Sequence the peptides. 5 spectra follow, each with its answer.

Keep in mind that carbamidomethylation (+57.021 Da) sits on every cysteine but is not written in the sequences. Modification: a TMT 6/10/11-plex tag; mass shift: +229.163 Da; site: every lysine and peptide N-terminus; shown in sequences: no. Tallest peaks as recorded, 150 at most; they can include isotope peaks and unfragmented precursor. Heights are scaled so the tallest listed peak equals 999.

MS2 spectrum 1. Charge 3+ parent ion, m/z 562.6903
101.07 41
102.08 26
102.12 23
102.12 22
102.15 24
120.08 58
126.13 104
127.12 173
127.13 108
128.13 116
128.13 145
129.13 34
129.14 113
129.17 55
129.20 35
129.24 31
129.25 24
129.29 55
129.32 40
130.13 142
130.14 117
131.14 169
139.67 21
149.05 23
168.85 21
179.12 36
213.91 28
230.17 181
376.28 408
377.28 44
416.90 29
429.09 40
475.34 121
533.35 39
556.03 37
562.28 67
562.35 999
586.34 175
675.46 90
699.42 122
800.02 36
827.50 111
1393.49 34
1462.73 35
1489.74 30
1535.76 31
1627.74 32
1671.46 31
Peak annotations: y1 376.28; y2 475.34; y4 675.46; b3 586.34; b4 699.42; Q immonium 101.07; cleaved tag 230.17; tag reporter 126.13; tag reporter 127.12; tag reporter 127.13; tag reporter 128.13; tag reporter 128.13; tag reporter 129.13; tag reporter 129.14; tag reporter 130.13; tag reporter 130.14; tag reporter 131.14; y1 isotope 377.28
Peptide matches: {"IQDLQLASLVK": "firm"}

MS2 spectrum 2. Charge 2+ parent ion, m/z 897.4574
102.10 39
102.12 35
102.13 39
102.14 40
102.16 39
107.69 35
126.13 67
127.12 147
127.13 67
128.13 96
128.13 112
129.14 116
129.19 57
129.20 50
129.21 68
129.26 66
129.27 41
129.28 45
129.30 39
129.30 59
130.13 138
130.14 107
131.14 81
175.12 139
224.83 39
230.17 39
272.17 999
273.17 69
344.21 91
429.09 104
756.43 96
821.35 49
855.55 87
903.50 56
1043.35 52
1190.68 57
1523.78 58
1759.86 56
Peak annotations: y1 175.12; y2 272.17; b2 344.21; b6 756.43; b7 903.50; cleaved tag 230.17; tag reporter 126.13; tag reporter 127.12; tag reporter 127.13; tag reporter 128.13; tag reporter 128.13; tag reporter 129.14; tag reporter 130.13; tag reporter 130.14; tag reporter 131.14; y2 isotope 273.17
Peptide matches: {"GGPPFAFVEFEDPR": "good"}
From protein: Serine/arginine-rich splicing factor 1 (Srsf1, A0A8I6GMR8)

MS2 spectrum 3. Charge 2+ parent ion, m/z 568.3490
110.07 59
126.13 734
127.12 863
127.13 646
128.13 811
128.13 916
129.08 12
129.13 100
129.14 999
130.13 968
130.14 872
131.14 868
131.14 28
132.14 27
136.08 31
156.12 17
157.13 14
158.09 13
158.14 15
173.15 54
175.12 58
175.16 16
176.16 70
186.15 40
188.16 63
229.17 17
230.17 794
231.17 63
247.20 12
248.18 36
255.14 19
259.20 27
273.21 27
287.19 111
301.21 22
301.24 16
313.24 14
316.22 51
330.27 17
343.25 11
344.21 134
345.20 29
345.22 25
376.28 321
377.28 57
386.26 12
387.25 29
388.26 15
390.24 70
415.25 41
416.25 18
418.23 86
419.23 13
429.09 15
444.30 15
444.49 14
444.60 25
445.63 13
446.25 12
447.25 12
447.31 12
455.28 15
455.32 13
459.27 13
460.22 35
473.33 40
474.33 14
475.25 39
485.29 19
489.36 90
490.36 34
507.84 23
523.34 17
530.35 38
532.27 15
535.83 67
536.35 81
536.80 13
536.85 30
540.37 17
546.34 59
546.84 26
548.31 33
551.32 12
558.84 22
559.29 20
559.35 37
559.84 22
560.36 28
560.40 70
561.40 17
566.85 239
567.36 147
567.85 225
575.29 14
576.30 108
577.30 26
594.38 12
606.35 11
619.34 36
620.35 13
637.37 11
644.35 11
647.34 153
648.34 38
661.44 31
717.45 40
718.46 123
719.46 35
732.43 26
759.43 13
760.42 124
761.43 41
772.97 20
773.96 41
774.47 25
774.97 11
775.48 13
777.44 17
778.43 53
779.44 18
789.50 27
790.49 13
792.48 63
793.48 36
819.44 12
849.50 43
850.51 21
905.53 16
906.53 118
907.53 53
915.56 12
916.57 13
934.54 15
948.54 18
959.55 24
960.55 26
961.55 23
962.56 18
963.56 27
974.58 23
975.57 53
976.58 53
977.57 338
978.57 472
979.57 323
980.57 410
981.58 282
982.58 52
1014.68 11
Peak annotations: y1 376.28; y2 489.36; y3 560.40; y4 661.44; y5 718.46; y6 849.50; b1 287.19; b2 418.23; b3 475.25; b4 576.30; b5 647.34; b6 760.42; a1 259.20; a2 390.24; a3 447.25; a4 548.31; a5 619.34; a6 732.43; precursor-H2O²⁺ 559.35; precursor-NH3²⁺ 559.84; cleaved tag 230.17; tag reporter 126.13; tag reporter 127.12; tag reporter 127.13; tag reporter 128.13; tag reporter 128.13; tag reporter 129.13; tag reporter 129.14; tag reporter 130.13; tag reporter 130.14; tag reporter 131.14; tag reporter 131.14; tag reporter isotope 132.14; cleaved tag isotope 231.17; y1 isotope 377.28; b2 isotope 419.23; y2 isotope 490.36; y3 isotope 561.40; b4 isotope 577.30; a5 isotope 620.35; b5 isotope 648.34; y5 isotope 719.46; b6 isotope 761.43; y6 isotope 850.51
Peptide matches: {"GMGTALK": "firm"}
From protein: Prohibitin-2 (Phb2, Q5XIH7)

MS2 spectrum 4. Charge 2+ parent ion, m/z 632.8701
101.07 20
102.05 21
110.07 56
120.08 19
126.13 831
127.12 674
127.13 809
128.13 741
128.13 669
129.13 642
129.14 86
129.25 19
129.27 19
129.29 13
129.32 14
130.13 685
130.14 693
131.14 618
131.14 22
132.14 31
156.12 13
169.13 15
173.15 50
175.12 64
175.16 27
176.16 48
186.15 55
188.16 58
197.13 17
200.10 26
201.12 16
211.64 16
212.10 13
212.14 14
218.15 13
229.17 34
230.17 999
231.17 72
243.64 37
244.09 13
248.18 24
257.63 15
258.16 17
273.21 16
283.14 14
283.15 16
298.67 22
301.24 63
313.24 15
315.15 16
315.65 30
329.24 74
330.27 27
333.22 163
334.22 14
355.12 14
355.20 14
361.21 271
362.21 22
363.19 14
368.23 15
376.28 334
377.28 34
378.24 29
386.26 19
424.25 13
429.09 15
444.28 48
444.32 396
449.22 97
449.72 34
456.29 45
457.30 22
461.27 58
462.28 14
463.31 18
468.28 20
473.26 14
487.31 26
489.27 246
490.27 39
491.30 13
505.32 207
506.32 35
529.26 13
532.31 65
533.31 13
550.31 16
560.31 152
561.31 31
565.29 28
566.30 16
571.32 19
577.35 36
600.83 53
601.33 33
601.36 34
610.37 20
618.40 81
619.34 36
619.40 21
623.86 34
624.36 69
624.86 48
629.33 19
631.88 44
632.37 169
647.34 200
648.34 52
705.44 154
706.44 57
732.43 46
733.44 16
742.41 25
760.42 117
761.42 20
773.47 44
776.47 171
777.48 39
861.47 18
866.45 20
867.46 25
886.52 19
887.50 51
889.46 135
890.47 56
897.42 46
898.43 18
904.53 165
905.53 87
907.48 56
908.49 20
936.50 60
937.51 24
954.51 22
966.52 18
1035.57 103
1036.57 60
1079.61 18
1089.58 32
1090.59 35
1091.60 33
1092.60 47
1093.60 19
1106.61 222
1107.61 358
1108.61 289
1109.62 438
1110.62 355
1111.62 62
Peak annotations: y1 376.28; y2 505.32; y3 618.40; y4 705.44; y5 776.47; y6 904.53; b1 361.21; b2 489.27; b3 560.31; b4 647.34; b5 760.42; b6 889.46; y2-H2O 487.31; y6-H2O 886.52; y6-NH3 887.50; b4-H2O 629.33; b5-H2O 742.41; a1 333.22; a2 461.27; a3 532.31; a4 619.34; a5 732.43; a6 861.47; precursor-H2O²⁺ 623.86; precursor-NH3²⁺ 624.36; Q immonium 101.07; E immonium 102.05; cleaved tag 230.17; tag reporter 126.13; tag reporter 127.12; tag reporter 127.13; tag reporter 128.13; tag reporter 128.13; tag reporter 129.13; tag reporter 129.14; tag reporter 130.13; tag reporter 130.14; tag reporter 131.14; tag reporter 131.14; tag reporter isotope 132.14; cleaved tag isotope 231.17; a1 isotope 334.22; b1 isotope 362.21; y1 isotope 377.28; a2 isotope 462.28; b2 isotope 490.27; y2 isotope 506.32; a3 isotope 533.31; b3 isotope 561.31; y3 isotope 619.40; precursor-NH3²⁺ isotope 624.86; b4 isotope 648.34; y4 isotope 706.44; a5 isotope 733.44; b5 isotope 761.42; y5 isotope 777.48; b6 isotope 890.47; y6 isotope 905.53
Peptide matches: {"MQASIEK": "firm"}
From protein: Nucleophosmin (Npm1, P13084)

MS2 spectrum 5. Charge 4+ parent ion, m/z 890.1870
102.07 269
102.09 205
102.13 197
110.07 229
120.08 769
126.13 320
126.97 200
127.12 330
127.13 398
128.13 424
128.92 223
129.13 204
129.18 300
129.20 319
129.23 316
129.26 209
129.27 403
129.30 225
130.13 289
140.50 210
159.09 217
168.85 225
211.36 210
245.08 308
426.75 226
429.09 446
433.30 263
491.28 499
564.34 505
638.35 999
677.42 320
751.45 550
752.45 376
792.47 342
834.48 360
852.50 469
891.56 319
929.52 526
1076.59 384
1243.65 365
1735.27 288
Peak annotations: y2 433.30; y3 564.34; y4 677.42; y5 792.47; y6 929.52; y7 1076.59; b3 491.28; b4 638.35; b5 751.45; b6 852.50; b9 1243.65; b6-H2O 834.48; int. ED 245.08; H immonium 110.07; F immonium 120.08; tag reporter 126.13; tag reporter 127.12; tag reporter 127.13; tag reporter 128.13; tag reporter 129.13; tag reporter 130.13; b5 isotope 752.45
Peptide matches: {"GFGFITFEDEQSVDQAVNMHFHDIMGK": "good"}
From protein: DAZ associated protein 1 (Dazap1, A0A8I6ANV1)

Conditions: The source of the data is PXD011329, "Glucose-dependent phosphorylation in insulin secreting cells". Organism of origin: Rattus norvegicus. Peptides were generated by digestion with trypsin. The instrument in this experiment was LTQ Orbitrap Elite.